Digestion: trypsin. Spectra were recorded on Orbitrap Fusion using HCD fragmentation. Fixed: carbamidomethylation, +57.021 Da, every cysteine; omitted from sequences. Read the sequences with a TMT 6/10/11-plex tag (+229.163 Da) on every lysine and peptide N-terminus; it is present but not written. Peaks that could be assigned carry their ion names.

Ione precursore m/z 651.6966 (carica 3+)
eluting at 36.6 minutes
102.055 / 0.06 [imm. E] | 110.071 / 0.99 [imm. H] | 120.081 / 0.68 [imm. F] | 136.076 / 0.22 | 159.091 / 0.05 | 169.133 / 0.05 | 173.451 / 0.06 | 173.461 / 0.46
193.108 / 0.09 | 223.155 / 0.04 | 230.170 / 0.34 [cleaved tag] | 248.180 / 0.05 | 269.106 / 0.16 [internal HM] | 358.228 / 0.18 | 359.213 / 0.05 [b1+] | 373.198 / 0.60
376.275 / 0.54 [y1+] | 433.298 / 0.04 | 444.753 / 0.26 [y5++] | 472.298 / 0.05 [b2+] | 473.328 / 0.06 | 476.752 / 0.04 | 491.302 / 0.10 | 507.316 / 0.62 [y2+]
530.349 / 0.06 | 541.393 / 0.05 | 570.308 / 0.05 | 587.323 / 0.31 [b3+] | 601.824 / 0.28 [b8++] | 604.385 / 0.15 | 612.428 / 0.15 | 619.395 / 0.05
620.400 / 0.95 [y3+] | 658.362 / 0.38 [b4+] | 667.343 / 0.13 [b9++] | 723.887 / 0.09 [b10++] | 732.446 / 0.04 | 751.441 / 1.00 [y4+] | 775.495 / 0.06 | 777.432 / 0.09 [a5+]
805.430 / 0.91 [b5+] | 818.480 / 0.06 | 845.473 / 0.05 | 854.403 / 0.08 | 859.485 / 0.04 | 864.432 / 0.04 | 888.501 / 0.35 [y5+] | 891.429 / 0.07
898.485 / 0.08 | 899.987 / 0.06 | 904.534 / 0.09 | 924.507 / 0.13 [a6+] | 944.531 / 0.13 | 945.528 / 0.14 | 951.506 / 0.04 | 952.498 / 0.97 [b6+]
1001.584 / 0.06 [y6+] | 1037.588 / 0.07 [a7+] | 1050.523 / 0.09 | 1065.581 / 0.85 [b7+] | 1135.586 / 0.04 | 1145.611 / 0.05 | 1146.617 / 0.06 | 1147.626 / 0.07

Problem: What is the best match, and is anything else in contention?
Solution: ELDAFFLHMLMK (confident)

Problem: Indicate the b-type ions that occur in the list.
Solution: b1, b2, b3, b4, b5, b6, b7, b8, b9 and b10.

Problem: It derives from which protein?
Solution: Secretagogin (SCGN, O76038), residues 36 to 47.

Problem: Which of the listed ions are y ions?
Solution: y1, y2, y3, y4, y5 and y6.

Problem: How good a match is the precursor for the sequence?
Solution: Calc. m/z 651.6963, error +0.5 ppm.